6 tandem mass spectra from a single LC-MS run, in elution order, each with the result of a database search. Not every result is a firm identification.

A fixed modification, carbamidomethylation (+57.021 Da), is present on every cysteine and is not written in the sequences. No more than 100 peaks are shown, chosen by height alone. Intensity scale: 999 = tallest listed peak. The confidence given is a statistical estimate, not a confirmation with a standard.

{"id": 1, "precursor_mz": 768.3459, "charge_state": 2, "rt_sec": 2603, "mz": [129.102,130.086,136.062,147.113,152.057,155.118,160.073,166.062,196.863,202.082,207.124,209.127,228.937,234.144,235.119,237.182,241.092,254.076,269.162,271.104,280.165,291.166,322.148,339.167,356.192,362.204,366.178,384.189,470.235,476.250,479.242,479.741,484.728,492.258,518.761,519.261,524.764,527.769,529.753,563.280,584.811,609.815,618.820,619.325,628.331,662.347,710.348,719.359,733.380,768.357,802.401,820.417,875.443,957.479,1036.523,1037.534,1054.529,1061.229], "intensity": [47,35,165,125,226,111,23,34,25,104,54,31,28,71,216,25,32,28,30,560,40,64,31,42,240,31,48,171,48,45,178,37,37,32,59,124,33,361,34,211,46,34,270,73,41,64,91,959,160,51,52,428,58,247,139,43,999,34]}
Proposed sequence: SNS(+79.97)LPHSAVSNAGSK (firm, 99%)
Calculated mass: 1534.6777 Da | Matched intensity: 80%
Assigned peaks: 129.10 (y1-H2O), 130.09 (y1-NH3), 147.11 (y1), 202.08 (b2), 207.12 (int PH-CO), 234.14 (y2), 235.12 (int PH), 271.10 (b3-H3PO4), 291.17 (y3), 362.20 (y4), 384.19 (b4-H3PO4), 470.24 (y10-H2O++), 476.25 (y5), 479.24 (y10++), 479.74 (y10++ isotope), 492.26 (int PHSAV), 518.76 (y11-H2O++), 519.26 (y11-NH3++), 527.77 (y11++), 563.28 (y6), 618.82 (y13-H3PO4++), 619.33 (y13-H3PO4++ isotope), 662.35 (y7), 719.36 (prec-H3PO4++), 733.38 (y8), 802.40 (y9-H2O), 820.42 (y9), 875.44 (b9-H3PO4), 957.48 (y10), 1036.52 (y11-H2O), 1037.53 (y11-H2O isotope), 1054.53 (y11)

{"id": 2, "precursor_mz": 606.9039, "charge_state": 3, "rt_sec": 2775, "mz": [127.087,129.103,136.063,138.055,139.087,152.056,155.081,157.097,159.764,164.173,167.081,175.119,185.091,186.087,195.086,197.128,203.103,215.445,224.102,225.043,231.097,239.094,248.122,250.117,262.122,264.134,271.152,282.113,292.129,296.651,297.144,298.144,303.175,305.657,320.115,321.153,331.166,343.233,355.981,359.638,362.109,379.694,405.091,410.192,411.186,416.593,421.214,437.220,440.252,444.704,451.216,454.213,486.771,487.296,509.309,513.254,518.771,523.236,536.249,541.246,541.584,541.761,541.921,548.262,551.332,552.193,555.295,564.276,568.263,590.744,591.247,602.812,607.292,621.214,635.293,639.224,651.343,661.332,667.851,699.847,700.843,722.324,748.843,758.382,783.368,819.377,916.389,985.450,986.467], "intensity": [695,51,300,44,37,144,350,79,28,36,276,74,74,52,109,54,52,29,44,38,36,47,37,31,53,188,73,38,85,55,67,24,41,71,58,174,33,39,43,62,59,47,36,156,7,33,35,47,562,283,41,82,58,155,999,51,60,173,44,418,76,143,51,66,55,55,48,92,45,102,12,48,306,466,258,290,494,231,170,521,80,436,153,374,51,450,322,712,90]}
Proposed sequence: RNS(+79.97)NSPPS(+79.97)PSSMNQR (firm, 98%)
Calculated mass: 1817.6917 Da | Matched intensity: 32%
Assigned peaks: 175.12 (y1), 271.15 (b2), 303.18 (y2), 320.12 (b5++), 359.64 (b6-H2O++), 362.11 (int PPS(+79.97)), 410.19 (y7++), 444.70 (y8-H3PO4++), 454.21 (b4-H3PO4), 541.25 (b5-H3PO4), 541.76 (y10-H3PO4++), 548.26 (y4), 552.19 (b4), 590.74 (y10++), 591.25 (y10++ isotope), 621.21 (b5-H2O), 635.29 (y5), 639.22 (b5), 722.32 (y6), 819.38 (y7), 985.45 (y9-H3PO4)

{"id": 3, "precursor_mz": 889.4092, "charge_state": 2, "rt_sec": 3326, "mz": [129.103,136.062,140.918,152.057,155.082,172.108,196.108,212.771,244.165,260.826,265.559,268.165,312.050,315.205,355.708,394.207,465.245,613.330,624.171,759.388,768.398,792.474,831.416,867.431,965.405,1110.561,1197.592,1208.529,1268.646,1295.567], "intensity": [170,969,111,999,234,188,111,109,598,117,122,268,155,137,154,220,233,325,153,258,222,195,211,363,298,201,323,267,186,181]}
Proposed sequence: GSPGLASGSVGQS(+79.97)PNSAPK (good, 90%)
Calculated mass: 1776.8044 Da | Matched intensity: 50%
Assigned peaks: 129.10 (y1-H2O), 155.08 (int PG), 244.17 (y2), 268.17 (int PGL), 315.21 (y3), 394.21 (b5-H2O), 465.25 (b6-H2O), 613.33 (y6), 768.40 (y17-H3PO4++), 867.43 (y9-H3PO4), 965.41 (y9), 1110.56 (y12-H3PO4), 1197.59 (y13-H3PO4), 1208.53 (y12), 1295.57 (y13)

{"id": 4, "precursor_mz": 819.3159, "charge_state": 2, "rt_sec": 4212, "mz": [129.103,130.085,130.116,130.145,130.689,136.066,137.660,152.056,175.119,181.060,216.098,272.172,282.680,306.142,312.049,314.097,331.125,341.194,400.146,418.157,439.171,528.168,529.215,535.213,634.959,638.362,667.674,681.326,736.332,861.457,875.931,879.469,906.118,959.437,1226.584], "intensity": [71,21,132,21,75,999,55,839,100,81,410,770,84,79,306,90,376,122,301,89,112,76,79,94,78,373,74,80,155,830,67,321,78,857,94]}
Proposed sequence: SQDSYPGS(+79.97)PSLS(+79.97)PR (good, 95%)
Calculated mass: 1636.6171 Da | Matched intensity: 46%
Assigned peaks: 175.12 (y1), 216.10 (b2), 272.17 (y2), 314.10 (b3-NH3), 331.13 (b3), 341.19 (y3-H3PO4), 400.15 (b4-H2O), 418.16 (b4), 439.17 (y3), 529.22 (y9++), 638.36 (y6-H3PO4), 736.33 (y6), 959.44 (y9-H3PO4)

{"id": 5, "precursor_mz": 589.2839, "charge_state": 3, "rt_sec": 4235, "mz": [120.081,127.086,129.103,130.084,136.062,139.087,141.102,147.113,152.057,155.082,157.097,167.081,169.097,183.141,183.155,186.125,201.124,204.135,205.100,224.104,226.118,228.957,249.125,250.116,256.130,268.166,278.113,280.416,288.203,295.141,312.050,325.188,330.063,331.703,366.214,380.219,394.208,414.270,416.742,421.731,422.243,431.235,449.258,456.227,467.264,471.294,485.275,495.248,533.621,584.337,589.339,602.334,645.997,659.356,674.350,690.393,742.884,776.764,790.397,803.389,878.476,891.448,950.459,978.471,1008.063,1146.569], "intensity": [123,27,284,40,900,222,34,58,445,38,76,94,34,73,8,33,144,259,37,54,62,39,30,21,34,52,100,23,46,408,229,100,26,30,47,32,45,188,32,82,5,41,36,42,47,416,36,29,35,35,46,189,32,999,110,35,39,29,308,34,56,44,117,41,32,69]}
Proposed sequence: S(+79.97)PQVKPASTMGMGPLGK (firm, 99%)
Calculated mass: 1764.8304 Da | Matched intensity: 53%
Assigned peaks: 127.09 (int GP-CO), 129.10 (y1-H2O), 141.10 (int PA-CO), 147.11 (y1), 155.08 (int GP), 167.08 (b2-H3PO4), 169.10 (int PA), 186.13 (y2-H2O), 204.14 (y2), 226.12 (int PQ), 256.13 (int PAS), 268.17 (int GPL), 295.14 (b3-H3PO4), 325.19 (int PQV), 394.21 (b4-H3PO4), 414.27 (y4), 471.29 (y5), 533.62 (y16+++), 602.33 (y6), 659.36 (y7), 690.39 (b7-H3PO4), 742.88 (y15-NH3++), 790.40 (y8), 878.48 (b9-H3PO4), 891.45 (y9), 978.47 (y10), 1146.57 (y12)

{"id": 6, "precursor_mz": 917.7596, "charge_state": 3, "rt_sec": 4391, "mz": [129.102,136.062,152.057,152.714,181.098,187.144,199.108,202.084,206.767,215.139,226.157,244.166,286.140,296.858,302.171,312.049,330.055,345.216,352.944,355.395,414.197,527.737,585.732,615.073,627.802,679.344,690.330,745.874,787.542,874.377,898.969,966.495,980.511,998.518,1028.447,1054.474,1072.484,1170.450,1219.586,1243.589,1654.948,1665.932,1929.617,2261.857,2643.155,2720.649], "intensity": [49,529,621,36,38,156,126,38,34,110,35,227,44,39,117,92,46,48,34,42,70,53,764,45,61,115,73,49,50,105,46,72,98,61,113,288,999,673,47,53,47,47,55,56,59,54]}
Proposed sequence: TLSPTPASATAPTSQGIPTS(+79.97)DEESTPK (fair, 70%) / TLSPTPASATAPTSQGIPT(+79.97)SDEESTPK (speculative, 10%) / TLSPTPASATAPTSQGIPTSDEES(+79.97)TPK (speculative, 5%)
Positional isomers that this scan does not fully resolve.
Assigned peaks (first sequence): 129.10 (y1-H2O), 181.10 (int PT-H2O), 187.14 (a2), 199.11 (int PT), 215.14 (b2), 226.16 (y2-H2O), 244.17 (y2), 286.14 (int SPT), 302.17 (b3), 345.22 (y3), 414.20 (int PTSQ), 585.73 (y10++), 690.33 (y6), 874.38 (y8-H3PO4), 980.51 (b11-H2O), 998.52 (b11), 1072.48 (y10-H3PO4), 1170.45 (y10)

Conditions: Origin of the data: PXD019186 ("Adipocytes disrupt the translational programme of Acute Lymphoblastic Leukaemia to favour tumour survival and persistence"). In terms of species, the sample is from Homo sapiens. The sample: strain: Nalm-6; material: leukaemia cells isolated from co-culture; health: acute lymphoblastic leukaemia; medium: RPMI 1640 with 10% FBS; extract: phosphopeptides (TiO2 enrichment). Enzyme: trypsin. Data were collected on Q Exactive.